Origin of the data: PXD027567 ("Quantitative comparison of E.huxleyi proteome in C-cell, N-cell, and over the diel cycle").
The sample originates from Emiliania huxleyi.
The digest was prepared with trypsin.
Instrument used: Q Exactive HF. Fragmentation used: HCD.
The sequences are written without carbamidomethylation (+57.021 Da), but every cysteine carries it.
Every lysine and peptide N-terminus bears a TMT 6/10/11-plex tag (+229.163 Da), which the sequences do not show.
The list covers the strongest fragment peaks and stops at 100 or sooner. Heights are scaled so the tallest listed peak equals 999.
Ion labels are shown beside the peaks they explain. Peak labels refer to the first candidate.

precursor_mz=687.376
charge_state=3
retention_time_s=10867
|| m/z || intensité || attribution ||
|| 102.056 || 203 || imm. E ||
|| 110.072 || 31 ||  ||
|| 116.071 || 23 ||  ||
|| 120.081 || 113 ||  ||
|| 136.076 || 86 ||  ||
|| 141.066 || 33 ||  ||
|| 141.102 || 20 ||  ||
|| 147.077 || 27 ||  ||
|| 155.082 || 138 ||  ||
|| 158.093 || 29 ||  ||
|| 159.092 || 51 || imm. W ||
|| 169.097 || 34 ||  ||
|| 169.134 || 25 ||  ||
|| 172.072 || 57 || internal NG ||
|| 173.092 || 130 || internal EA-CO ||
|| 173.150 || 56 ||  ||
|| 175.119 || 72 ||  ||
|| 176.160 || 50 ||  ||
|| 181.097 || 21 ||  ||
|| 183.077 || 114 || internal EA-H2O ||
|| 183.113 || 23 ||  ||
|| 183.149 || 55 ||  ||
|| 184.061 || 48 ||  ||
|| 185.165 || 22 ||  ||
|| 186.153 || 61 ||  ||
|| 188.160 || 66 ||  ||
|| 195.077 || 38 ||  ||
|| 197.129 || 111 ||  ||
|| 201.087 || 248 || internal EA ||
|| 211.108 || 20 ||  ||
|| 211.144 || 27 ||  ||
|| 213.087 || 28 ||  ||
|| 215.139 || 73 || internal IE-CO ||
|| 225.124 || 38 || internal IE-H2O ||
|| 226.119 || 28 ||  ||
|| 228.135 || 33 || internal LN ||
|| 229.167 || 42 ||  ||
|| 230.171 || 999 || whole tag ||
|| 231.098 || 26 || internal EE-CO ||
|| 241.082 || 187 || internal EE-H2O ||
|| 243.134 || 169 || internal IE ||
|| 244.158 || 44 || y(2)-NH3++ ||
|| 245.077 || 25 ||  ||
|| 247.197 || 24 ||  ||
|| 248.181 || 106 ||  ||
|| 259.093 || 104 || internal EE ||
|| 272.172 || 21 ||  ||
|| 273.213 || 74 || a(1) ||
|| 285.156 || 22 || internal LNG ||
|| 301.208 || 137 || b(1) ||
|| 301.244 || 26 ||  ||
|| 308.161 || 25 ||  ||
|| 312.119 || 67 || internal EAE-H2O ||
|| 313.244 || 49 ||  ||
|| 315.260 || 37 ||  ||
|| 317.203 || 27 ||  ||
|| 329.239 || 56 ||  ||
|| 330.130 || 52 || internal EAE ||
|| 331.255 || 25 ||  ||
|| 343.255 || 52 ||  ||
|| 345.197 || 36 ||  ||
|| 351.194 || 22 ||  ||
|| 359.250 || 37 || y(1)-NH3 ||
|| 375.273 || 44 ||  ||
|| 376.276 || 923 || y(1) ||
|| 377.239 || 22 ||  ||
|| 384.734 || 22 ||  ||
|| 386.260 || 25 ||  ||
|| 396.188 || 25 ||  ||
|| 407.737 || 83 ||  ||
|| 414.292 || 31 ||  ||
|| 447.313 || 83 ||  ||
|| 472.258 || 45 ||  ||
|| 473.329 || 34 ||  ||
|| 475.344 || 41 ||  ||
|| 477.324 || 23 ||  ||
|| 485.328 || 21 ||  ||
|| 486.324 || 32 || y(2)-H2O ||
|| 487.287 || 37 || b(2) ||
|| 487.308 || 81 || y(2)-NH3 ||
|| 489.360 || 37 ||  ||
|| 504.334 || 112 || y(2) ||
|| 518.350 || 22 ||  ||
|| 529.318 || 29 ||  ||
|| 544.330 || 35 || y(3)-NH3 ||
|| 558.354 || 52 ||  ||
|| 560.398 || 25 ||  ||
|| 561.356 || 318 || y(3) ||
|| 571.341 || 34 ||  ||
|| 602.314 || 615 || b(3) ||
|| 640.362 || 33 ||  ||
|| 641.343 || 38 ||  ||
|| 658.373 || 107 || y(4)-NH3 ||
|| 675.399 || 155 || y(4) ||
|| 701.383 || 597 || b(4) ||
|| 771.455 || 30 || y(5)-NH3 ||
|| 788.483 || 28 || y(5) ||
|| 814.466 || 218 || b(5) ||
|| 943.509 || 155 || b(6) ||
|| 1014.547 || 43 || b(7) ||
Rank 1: AWDVIEAEELNGQK
Probability correct: 0.99
Mods: only the fixed ones | Molecular formula: C86[13C]8H148N20[15N]2O29 | Explained intensity: 71% | Bonds covered: 12 of 13 | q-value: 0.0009 | Observed mass: 2059.106 Da | Stretches of unproven order: none